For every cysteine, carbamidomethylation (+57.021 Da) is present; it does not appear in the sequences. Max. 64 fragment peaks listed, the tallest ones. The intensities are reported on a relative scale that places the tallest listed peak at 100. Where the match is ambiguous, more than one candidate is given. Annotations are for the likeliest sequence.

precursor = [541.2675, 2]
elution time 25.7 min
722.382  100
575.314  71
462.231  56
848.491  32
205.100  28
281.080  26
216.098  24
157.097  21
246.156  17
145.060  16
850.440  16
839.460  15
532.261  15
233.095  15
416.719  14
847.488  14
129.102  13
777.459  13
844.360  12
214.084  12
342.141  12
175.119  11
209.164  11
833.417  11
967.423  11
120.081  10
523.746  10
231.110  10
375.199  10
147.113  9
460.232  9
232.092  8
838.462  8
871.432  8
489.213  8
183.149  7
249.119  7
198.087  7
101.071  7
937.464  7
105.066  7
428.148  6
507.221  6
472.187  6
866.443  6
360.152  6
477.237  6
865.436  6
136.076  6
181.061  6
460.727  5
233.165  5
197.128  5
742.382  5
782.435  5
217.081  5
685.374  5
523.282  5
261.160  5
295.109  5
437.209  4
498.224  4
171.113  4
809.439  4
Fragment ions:
175.119 → y1+
246.156 → y2+
375.199 → y3+
462.231 → y4+
575.314 → y5+
722.382 → y6+
850.440 → y7+
937.464 → y8+
145.060 → b2+
232.092 → b3+
360.152 → b4+
507.221 → b5+
833.417 → y7-NH3+
416.719 → y7-H2O++
460.232 → y8-H2O++
460.727 → y8-NH3++
214.084 → b3-H2O+
342.141 → b4-H2O+
489.213 → b5-H2O+
532.261 → p-H2O++
198.087 → internal SQ-H2O
216.098 → internal SQ
217.081 → internal SE
233.165 → internal FL-CO
261.160 → internal FL
477.237 → internal FLSE
101.071 → Q immonium
120.081 → F immonium
Putative peptide: SGSQFLSEAR
Estimated probability: 0.99
Modified residues: none
Cleavages seen: 8 of 9
Observed mass: 1080.520 Da
Specificity: one end was not made by the enzyme

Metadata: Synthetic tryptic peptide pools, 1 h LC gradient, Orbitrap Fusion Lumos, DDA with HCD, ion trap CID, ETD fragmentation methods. Sample details: run type: standard; material: synthetic tryptic peptide pool. The method of fragmentation was HCD. The peptides are synthetic standards.